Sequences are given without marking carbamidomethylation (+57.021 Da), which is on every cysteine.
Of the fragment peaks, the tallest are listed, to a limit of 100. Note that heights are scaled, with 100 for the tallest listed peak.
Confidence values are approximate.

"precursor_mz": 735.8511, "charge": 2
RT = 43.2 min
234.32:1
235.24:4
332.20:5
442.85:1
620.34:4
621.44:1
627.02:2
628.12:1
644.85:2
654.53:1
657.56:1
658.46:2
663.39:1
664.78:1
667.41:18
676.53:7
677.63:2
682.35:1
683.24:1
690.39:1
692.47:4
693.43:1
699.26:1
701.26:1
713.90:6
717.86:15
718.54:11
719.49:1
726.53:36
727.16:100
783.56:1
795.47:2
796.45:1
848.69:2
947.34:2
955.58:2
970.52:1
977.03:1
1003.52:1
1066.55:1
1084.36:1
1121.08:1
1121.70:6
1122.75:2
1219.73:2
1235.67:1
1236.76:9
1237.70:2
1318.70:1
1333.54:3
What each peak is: y10+ at 1121.70, y11+ +D at 1236.76, y12++ +P at 667.41, b2+ +HP at 235.24, b9+ at 955.58, b12+ +EFS at 1318.70, y11-NH3+ at 1219.73, b3-H2O+ at 332.20, prec-H2O++ at 727.16, y10+ M+1 at 1122.75, y11+ M+1 at 1237.70
Proposed sequence: HPDSSVNFAEFSK(+6)
Assignment confidence: 0.99
Modifications: a heavy SILAC label on K13 | Precursor mass error: -0.4 ppm | Intensity explained: 55% | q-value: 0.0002 | Neutral mass: 1469.688 Da | Residues the ladder does not order: S4-A9, E10-S12

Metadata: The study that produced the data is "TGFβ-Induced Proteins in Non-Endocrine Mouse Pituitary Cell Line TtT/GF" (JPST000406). Sample origin: Mus musculus. The sample: strain: TtT/GF; material: cultured cells; silac mix: vehicle (light) and SB431542 TGFβ receptor I inhibitor (heavy); fraction: fraction 7. Digestion: trypsin. Instrument = LTQ Orbitrap. Fragment masses are of low resolution, good to about 0.5 m/z.